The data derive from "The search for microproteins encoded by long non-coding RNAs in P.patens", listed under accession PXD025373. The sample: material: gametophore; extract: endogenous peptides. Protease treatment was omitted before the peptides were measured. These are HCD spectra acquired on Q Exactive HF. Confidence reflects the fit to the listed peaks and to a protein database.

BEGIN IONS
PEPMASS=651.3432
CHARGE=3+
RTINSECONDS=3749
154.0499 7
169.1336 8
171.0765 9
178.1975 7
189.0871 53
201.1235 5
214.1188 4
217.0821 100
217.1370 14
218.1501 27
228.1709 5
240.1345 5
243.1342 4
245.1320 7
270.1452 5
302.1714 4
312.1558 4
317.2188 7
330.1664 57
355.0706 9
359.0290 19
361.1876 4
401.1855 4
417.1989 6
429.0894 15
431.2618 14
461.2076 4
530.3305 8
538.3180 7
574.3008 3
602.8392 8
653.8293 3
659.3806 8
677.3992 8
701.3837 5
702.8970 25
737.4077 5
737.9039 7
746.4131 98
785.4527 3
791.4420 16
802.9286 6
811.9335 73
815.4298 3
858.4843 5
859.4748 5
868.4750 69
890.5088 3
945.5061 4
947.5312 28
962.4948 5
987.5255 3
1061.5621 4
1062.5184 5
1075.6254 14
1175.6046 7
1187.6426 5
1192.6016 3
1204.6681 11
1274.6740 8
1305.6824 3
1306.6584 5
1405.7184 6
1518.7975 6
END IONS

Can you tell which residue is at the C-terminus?
That is alanine (A).

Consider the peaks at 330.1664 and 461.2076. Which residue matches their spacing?
Observed 131.0412, residue mass 131.0405, matched to methionine (M).

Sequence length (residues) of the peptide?
18 residues in total.

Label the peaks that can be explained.
a2 189.09, y2-NH3 201.12, int(VN) 214.12, b2 217.08, int(LM-CO) 217.14, y2 218.15, int(VK) 228.17, int(EL) 243.13, int(LM) 245.13, a3 302.17, b3-H2O 312.16, y3 317.22, b3 330.17, int(VNF) 361.19, int(SSIE) 417.20, y4 431.26, b4 461.21, y5 530.33, y10++ 538.32, y11++ 602.84, y12++ 659.38, y6 677.40, y13++ 702.90, y14-H2O++ 737.41, y14-NH3++ 737.90, y14++ 746.41, y7 791.44, y15-H2O++ 802.93, y15++ 811.93, y16-H2O++ 859.47, y16++ 868.48, y8 890.51, y9 947.53, b10 1062.52, y10 1075.63, y11-NH3 1187.64, y11 1204.67

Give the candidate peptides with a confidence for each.
SELMSSIEKGVNFVNVKA
Posterior probability: 99%

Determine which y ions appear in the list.
y2, y3, y4, y5, y6, y7, y8, y9, y10, y11, y12, y13, y14, y15 and y16.

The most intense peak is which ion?
m/z 217.0821 represents b2, namely the first 2 residues (SE), charge 1+.

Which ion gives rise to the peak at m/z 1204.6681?
The ion at m/z 1204.6681 is y11, corresponding to the last 11 residues (EKGVNFVNVKA), charge 1+.